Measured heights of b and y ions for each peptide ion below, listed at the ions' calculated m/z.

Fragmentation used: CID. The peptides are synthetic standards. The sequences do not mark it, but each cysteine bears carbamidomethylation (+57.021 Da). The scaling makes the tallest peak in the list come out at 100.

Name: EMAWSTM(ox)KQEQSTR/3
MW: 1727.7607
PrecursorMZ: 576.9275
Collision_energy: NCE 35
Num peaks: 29
175.119 2 y1
182.103 1 y3^2
246.132 4 y4^2
261.090 3 b2
276.167 2 y2
310.654 3 y5^2
332.127 2 b3
363.199 18 y3
374.683 2 y6^2
438.730 12 y7^2
491.212 47 b8^2
491.257 47 y4
512.248 13 y8^2
518.207 3 b4
562.772 24 y9^2
606.288 100 y10^2
619.763 5 b10^2
620.300 24 y5
683.792 4 b11^2
699.328 32 y11^2
706.286 1 b6
727.308 4 b12^2
734.846 37 y12^2
748.358 4 y6
777.832 2 b13^2
853.322 1 b7
876.453 1 y7
981.417 1 b8
1109.475 1 b9

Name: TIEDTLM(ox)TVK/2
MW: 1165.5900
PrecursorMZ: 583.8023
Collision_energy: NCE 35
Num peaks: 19
215.139 19 b2
246.181 1 y2
304.178 1 y5^2
344.182 5 b3
347.229 6 y3
412.215 1 y7^2
459.209 5 b4
476.736 9 y8^2
494.264 7 y4
533.278 2 y9^2
560.256 4 b5
607.348 6 y5
673.340 3 b6
708.396 5 y6
820.376 3 b7
823.423 18 y7
921.423 1 b8
952.466 100 y8
1020.492 4 b9

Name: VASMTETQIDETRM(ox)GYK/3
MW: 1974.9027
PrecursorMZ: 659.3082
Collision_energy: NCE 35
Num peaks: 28
258.145 2 b3
335.671 1 y5^2
386.195 1 y6^2
389.185 1 b4
450.716 1 y7^2
490.233 1 b5
508.229 1 y8^2
514.233 1 y4
564.771 1 y9^2
619.276 1 b6
628.801 1 y10^2
670.334 1 y5
679.324 3 y11^2
720.323 1 b7
743.846 5 y12^2
771.382 1 y6
794.370 20 y13^2
805.363 1 b14^2
848.382 1 b8
859.890 6 y14^2
900.424 1 y7
903.406 100 y15^2
915.406 1 b16^2
938.924 15 y16^2
961.466 1 b9
1015.451 1 y8
1128.535 1 y9
1205.535 1 b11

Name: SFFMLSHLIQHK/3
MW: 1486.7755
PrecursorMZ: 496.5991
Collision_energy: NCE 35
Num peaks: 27
147.113 1 y1
235.108 7 b2
263.161 1 y4^2
284.172 1 y2
319.703 1 y5^2
382.176 2 b3
388.232 1 y6^2
412.230 1 y3
431.748 2 y7^2
482.241 1 b8^2
488.290 4 y8^2
513.217 1 b4
525.314 1 y4
538.784 1 b9^2
553.811 12 y9^2
626.301 1 b5
627.345 100 y10^2
638.398 1 y5
671.342 1 b11^2
700.879 2 y11^2
713.333 1 b6
775.457 1 y6
850.392 1 b7
862.489 1 y7
963.476 1 b8
975.573 1 y8
1204.618 1 b10

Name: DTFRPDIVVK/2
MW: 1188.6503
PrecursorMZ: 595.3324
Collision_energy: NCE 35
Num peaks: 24
217.082 2 b2
246.181 11 y2
287.184 1 y5^2
309.156 1 b5^2
345.250 3 y3
364.150 1 b3
366.669 1 b6^2
423.211 4 b7^2
458.334 27 y4
472.745 7 b8^2
487.295 6 y8^2
520.251 7 b4
522.280 7 b9^2
537.819 100 y9^2
573.361 29 y5
617.304 7 b5
670.413 13 y6
732.331 33 b6
826.515 5 y7
845.415 18 b7
944.484 45 b8
973.583 2 y8
1043.552 36 b9
1074.631 1 y9